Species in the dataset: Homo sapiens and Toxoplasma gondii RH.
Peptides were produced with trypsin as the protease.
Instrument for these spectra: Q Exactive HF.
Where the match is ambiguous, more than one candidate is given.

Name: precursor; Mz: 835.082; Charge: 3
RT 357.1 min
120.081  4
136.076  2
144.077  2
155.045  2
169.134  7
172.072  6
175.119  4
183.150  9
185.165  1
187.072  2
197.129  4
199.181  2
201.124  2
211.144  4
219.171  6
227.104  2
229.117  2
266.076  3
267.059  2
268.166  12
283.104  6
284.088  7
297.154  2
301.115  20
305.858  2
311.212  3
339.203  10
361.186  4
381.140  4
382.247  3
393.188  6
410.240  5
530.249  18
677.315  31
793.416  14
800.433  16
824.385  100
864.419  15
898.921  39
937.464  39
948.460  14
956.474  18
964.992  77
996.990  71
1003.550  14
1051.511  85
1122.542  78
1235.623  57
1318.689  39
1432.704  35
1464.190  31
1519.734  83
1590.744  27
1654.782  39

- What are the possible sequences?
  NGEPIPVAAASNM[Oxidation]LANIFFHW[Dioxidation]R (90%)

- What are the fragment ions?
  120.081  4 [immonium F]
136.076  2 [unknown]
144.077  2 [a2+]
155.045  2 [b2-NH3+]
169.134  7 [int. PV-CO]
172.072  6 [b2+]
175.119  4 [y1+]
183.150  9 [int. PI-CO]
185.165  1 [unknown]
187.072  2 [int. GE]
197.129  4 [int. PV]
199.181  2 [unknown]
201.124  2 [unknown]
211.144  4 [int. PI]
219.171  6 [unknown]
227.104  2 [int. EP]
229.117  2 [unknown]
266.076  3 [unknown]
267.059  2 [unknown]
268.166  12 [int. PVA]
283.104  6 [b3-H2O+]
284.088  7 [b3-NH3+]
297.154  2 [unknown]
301.115  20 [b3+]
305.858  2 [unknown]
311.212  3 [unknown]
339.203  10 [int. PVAA]
361.186  4 [unknown]
381.140  4 [b4-NH3+]
382.247  3 [unknown]
393.188  6 [y2+]
410.240  5 [int. PVAAA]
530.249  18 [y3+]
677.315  31 [y4+]
793.416  14 [unknown]
800.433  16 [unknown]
824.385  100 [y5+]
864.419  15 [unknown]
898.921  39 [unknown]
937.464  39 [y6+]
948.460  14 [y16++]
956.474  18 [unknown]
964.992  77 [y17-CH4SO++]
996.990  71 [y17++]
1003.550  14 [unknown]
1051.511  85 [y7+]
1122.542  78 [y8+]
1235.623  57 [y9+]
1318.689  39 [unknown]
1432.704  35 [y11-CH4SO+]
1464.190  31 [unknown]
1519.734  83 [unknown]
1590.744  27 [unknown]
1654.782  39 [y13+]

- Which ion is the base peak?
  m/z 824.385 represents y5+, namely the last 5 residues (FFHWR), charge 1+.

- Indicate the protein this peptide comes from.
  Proteasome subunit beta (BN1205_070920, B9PQJ5, Toxoplasma gondii), residues 166 to 187.

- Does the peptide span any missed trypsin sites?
  No.